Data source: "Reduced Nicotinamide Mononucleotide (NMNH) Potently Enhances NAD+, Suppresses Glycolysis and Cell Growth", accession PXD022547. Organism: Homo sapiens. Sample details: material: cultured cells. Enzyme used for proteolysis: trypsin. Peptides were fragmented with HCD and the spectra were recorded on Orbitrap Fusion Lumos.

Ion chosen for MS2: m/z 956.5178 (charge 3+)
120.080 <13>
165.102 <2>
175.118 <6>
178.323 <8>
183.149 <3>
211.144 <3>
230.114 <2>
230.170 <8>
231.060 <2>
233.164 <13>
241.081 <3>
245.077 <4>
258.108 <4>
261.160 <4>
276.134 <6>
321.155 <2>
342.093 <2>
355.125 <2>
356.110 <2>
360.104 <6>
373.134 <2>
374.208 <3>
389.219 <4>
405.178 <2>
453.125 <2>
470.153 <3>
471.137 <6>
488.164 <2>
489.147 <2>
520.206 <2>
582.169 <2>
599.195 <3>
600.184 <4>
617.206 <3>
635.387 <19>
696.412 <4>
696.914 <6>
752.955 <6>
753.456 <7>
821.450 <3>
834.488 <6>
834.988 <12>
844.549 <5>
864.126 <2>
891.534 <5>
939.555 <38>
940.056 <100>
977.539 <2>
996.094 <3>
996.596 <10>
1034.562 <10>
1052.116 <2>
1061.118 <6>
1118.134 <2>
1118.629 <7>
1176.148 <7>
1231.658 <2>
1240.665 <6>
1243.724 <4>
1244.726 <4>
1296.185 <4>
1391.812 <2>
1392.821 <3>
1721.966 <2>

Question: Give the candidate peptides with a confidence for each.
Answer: {"LFQEDDEIPLYLK[TMT6plex]GGVADALLYR": "almost certain, 99%"}

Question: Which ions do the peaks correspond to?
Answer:
* 939.555 = y15^2+
* 635.387 = y5
* 120.080 = imm. F
* 233.164 = a2
* 834.988 = y13^2+ M+1
* 1034.562 = y10
* 230.170 = whole tag
* 753.456 = y12^2+ M+1
* 360.104 = EDD internal
* 696.914 = y11^2+ M+1
* 834.488 = y13^2+
* 752.955 = y12^2+
* 175.118 = y1
* 844.549 = PLYLK[TMT6plex] internal
* 258.108 = ADA internal
* 696.412 = y11^2+
* 261.160 = b2
* 389.219 = b3
* 996.094 = y16^2+
* 821.450 = y7
* 1392.821 = y11 M+1
* 374.208 = PLY internal
* 489.147 = EDDE internal
* 342.093 = EDD-H2O internal
* 977.539 = y9
* 373.134 = QED internal
* 1231.658 = y20-NH3^2+
* 488.164 = QEDD internal
* 1391.812 = y11
* 321.155 = y2-NH3
* 520.206 = FQED internal
* 405.178 = FQE internal
* 1118.134 = y18^2+
* 355.125 = QED-H2O internal